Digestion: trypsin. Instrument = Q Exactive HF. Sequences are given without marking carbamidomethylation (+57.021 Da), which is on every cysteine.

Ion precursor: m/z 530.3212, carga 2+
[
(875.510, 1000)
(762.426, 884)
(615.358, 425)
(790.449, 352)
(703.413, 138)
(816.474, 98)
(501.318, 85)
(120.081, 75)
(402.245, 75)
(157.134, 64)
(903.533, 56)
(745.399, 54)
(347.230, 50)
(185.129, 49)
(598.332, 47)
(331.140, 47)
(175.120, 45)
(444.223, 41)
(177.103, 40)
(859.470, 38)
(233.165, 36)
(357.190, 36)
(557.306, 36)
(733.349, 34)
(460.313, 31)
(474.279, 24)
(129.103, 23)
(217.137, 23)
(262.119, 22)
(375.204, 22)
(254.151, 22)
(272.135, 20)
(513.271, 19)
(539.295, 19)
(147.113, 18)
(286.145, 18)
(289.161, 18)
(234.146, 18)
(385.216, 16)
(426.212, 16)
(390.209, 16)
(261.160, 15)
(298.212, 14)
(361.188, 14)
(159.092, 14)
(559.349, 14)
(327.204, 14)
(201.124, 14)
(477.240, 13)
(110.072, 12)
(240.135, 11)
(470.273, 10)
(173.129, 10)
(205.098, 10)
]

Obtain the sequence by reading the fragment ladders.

The precursor ion at m/z 530.3212 carries charge 2+, so its neutral mass is 1058.628 Da.

From a start of water plus a proton (19.018), the y ions read from the C-terminal end:
y1 175.120: +156.102 = R
y2 289.161: +114.041 = N
y3 402.245: +113.084 = L/I
y4 501.318: +99.073 = V
y5 615.358: +114.040 = N
y6 762.426: +147.068 = F
y7 875.510: +113.084 = L/I
From the end of the y ladder to the whole peptide (MH+): 184.13 = perhaps A + L/I (order unknown)

b-ion series, N-terminus onward, starting at 1.007 (a proton):
b2 185.129: +184.122 = perhaps A + L/I (order unknown)
b3 298.212: +113.083 = L/I

The steps fix (184.122 Da)LFNVLNR, where a mass stands for residues that they leave open. I and L are not distinguished.

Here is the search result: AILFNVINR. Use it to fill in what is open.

- AI: calculated 184.121, observed 184.122
Whole peptide: calculated 1058.624 Da, measured 1058.628.

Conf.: very high, 99%
Fragment matches: immonium F 120.081, a(2) 157.134, y(1) 175.120, b(2) 185.129, internal-LF-CO 233.165, internal-LF 261.160, internal-FN 262.119, y(2)-NH3 272.135, y(2) 289.161, b(3) 298.212, internal-NVI 327.204, internal-FNV 361.188, internal-LFN 375.204, y(3)-NH3 385.216, y(3) 402.245, y(4) 501.318, y(5)-NH3 598.332, y(5) 615.358, y(6)-NH3 745.399, y(6) 762.426, y(7) 875.510
Another precursor seems to contribute: GTLSGWILSK (2+), giving y(1) 147.113, y(2) 234.146, y(3) 347.230, y(4) 460.313, y(6) 703.413, y(7) 790.449, y(8) 903.533